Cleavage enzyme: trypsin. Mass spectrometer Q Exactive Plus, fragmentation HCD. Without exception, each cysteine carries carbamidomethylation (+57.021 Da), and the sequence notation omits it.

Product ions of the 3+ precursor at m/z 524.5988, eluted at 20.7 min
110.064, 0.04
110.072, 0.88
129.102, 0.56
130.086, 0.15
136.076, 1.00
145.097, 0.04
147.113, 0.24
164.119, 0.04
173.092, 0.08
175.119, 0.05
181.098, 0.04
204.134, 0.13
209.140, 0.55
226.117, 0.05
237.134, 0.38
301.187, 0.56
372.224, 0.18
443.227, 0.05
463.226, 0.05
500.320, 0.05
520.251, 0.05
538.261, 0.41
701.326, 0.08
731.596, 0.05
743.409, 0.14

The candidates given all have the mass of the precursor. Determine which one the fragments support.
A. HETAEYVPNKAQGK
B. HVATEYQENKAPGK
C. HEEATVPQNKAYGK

Which one? B, HVATEYQENKAPGK.

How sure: 0.99
Peak assignments: 147.113 = y1+; 204.134 = y2+; 301.187 = y3+; 372.224 = y4+; 500.320 = y5+; 743.409 = y7+; 237.134 = b2+; 538.261 = b5+; 701.326 = b6+; 129.102 = y1-H2O+; 130.086 = y1-NH3+; 110.064 = b2-H2O++; 520.251 = b5-H2O+; 209.140 = a2+; 145.097 = internal-AT-CO; 173.092 = internal-AT; 226.117 = internal-APG; 443.227 = internal-ENKA; 110.072 = immonium H; 136.076 = immonium Y